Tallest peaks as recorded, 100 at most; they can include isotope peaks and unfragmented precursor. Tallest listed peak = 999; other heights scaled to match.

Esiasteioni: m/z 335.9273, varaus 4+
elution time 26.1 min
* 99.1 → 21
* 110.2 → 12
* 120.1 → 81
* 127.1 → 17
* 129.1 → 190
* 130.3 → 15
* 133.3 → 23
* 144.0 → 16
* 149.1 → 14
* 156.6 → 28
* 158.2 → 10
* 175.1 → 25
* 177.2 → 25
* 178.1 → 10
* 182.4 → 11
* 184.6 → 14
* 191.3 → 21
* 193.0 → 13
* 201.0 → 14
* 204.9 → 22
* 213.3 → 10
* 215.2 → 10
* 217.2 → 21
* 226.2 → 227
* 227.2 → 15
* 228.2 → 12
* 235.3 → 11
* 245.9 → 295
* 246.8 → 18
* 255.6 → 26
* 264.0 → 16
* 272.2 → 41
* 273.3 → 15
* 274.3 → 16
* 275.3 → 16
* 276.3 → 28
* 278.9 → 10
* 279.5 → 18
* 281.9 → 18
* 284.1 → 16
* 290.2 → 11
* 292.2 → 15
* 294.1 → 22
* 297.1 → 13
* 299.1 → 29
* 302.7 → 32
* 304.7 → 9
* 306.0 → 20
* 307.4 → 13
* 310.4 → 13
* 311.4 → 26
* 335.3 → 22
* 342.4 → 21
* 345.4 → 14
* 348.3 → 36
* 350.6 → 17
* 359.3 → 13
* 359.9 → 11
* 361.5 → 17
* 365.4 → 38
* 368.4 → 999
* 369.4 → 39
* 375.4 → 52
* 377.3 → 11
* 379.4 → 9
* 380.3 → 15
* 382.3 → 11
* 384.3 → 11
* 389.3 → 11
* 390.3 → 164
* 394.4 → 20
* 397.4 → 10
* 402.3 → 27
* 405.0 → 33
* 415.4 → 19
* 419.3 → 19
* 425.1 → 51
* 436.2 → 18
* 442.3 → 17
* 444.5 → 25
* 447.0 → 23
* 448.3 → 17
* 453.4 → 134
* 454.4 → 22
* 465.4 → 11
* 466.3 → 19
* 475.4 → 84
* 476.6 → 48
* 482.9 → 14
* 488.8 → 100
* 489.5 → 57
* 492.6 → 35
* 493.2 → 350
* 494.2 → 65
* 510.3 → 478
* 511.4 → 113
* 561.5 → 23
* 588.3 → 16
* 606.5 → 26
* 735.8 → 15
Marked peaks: immonium F at 120.1; y(1) at 175.1; y(6) 3+ at 245.9; y(6) 2+ at 368.4; y(8) 2+ at 453.4; b(5)-H2O at 475.4; y(9) 2+ at 488.8; b(5) at 493.2; b(5) M+1 at 494.2; y(4) at 510.3; y(4) M+1 at 511.4
Leading candidate: C(cam)GFAGLPKPTHR [0.99]
Mods: carbamidomethylation on C1
Mass error: -1.4 ppm
Bond coverage: 6 of 11
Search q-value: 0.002
Protein: Actin-like protein 7A (ACTL7A, A0A8D1FNL3)
Location: 87-98
Organism: Sus scrofa
Neutral mass: 1339.680 Da

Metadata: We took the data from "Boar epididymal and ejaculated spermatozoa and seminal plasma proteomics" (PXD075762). The sample analysed here came from Sus scrofa domesticus. Experimental condition: strain: Pietrain; material: epididymal spermatozoa; health: mature fertile; fraction: gel band 18; extract: SDS extraction, SDS-PAGE in-gel tryptic digest. Proteolytic enzyme: trypsin. Tandem mass spectra were obtained on LTQ Orbitrap Velos by means of CID fragmentation. Fragments were measured at unit resolution, so match them within 0.5 m/z.